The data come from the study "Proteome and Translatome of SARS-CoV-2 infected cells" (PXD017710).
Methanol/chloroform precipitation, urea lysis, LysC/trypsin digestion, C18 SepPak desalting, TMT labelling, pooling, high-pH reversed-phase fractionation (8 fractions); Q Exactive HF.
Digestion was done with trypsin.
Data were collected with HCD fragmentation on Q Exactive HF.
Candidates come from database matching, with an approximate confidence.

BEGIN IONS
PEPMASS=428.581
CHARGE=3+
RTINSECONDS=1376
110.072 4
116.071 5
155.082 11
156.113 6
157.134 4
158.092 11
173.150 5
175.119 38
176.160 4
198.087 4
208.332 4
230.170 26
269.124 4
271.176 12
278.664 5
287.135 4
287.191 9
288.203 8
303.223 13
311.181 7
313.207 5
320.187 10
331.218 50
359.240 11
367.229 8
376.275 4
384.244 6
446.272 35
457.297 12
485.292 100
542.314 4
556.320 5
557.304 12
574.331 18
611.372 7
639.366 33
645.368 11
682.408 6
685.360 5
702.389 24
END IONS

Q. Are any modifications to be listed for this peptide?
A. Modified: yes (a TMT 6/10/11-plex tag on the N-terminus).

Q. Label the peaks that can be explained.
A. 155.082: int PG | 158.092: y1-NH3 | 175.119: y1 | 230.170: cleaved tag | 269.124: int AQS-H2O | 271.176: y2-NH3 | 278.664: y5-H2O(2+) | 287.135: int AQS | 288.203: y2 | 303.223: a1 | 331.218: b1 | 359.240: y3 | 446.272: y4 | 457.297: a3 | 485.292: b3 | 556.320: y5-H2O | 557.304: y5-NH3 | 574.331: y5 | 611.372: a5 | 639.366: b5 | 645.368: y6 | 685.360: y7-NH3 | 702.389: y7

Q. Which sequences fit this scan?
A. [+229.1629]-TPGPGAQSALR
How sure: 99%
Alternatives: none close

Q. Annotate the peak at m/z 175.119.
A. The m/z 175.119 peak is y1, meaning the last residue (R), charge 1+.

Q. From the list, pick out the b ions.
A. b1, b3 and b5.